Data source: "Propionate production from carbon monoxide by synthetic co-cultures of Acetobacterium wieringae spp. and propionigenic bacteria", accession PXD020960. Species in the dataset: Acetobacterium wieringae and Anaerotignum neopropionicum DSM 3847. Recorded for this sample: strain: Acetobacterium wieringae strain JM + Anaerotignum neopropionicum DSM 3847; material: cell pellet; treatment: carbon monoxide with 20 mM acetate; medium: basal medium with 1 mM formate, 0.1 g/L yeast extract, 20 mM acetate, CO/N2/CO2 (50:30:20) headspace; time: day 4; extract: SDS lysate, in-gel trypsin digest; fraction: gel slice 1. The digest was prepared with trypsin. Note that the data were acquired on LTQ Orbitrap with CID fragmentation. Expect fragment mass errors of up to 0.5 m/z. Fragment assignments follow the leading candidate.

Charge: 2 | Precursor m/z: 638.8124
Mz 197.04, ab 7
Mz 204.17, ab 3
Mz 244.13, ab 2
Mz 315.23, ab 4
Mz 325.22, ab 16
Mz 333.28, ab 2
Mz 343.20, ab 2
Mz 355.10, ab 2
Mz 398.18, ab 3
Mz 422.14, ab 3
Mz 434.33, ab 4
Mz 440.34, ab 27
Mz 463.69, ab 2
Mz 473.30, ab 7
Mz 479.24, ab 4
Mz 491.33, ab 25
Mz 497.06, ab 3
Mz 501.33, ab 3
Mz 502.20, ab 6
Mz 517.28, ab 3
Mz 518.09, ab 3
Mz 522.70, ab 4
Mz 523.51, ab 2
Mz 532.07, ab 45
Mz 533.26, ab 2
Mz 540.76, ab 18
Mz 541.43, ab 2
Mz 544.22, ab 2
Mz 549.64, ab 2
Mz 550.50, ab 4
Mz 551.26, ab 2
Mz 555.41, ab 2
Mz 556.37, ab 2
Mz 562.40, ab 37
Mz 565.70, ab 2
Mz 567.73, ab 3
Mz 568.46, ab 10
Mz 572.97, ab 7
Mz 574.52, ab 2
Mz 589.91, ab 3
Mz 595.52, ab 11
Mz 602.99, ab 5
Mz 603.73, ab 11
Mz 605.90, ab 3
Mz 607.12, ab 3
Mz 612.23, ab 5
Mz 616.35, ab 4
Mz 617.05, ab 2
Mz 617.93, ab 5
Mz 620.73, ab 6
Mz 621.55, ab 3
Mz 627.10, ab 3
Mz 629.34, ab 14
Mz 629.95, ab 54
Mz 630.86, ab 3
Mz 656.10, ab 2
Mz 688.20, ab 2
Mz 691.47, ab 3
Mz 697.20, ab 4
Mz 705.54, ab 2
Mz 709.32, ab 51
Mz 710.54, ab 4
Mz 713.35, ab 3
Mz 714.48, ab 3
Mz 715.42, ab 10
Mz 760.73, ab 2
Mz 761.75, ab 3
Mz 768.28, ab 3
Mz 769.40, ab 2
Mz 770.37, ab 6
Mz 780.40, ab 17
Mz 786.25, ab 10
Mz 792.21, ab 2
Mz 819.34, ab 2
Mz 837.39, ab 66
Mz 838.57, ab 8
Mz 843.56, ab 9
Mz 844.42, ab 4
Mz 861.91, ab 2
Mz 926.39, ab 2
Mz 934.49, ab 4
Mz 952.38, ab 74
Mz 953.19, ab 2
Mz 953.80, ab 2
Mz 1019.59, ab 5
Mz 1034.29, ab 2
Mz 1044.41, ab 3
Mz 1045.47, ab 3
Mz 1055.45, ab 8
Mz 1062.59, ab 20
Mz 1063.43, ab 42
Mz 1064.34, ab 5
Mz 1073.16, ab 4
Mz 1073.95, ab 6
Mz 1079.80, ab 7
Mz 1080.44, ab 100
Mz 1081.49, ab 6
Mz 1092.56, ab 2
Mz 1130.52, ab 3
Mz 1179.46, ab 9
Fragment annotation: 197.04 (b2) | 204.17 (y2) | 315.23 (y3-H2O) | 325.22 (b3) | 333.28 (y3) | 422.14 (b4-H2O) | 434.33 (y4) | 440.34 (b4) | 473.30 (y5-H2O) | 479.24 (b5-H2O) | 491.33 (y5) | 540.76 (y11²⁺) | 544.22 (y6-H2O) | 562.40 (y6) | 568.46 (b6) | 629.95 (parent-H2O²⁺) | 709.32 (y7) | 715.42 (b7) | 768.28 (b8-H2O) | 780.40 (y8) | 786.25 (b8) | 819.34 (y9-H2O) | 837.39 (y9) | 838.57 (y9+i) | 843.56 (b9) | 844.42 (b9+i) | 926.39 (b10-H2O) | 934.49 (y10-H2O) | 952.38 (y10) | 953.19 (y10+i) | 1055.45 (b11-H2O) | 1062.59 (y11-H2O) | 1063.43 (y11-NH3) | 1064.34 (y11-NH3+i) | 1080.44 (y11) | 1081.49 (y11+i) | 1130.52 (b12) | 1179.46 (y12)
Top hit: PVQDGAFAGTEGK
ID confidence: very strong
Modified residues: none | Molecular formula: C55H85N15O20 | Calculated mass: 1275.6095 Da | Matched intensity: 72% | Cleavages seen: 12 of 12 | Protein: Clostridial hydrophobic W (FXB42_07820, A0A5D0WNU2) | Residues: 117-129 | Taxon: Acetobacterium wieringae | Measured neutral mass: 1275.610 Da | Peptide ends: one end was not made by the enzyme | Residues whose order the peaks leave open: none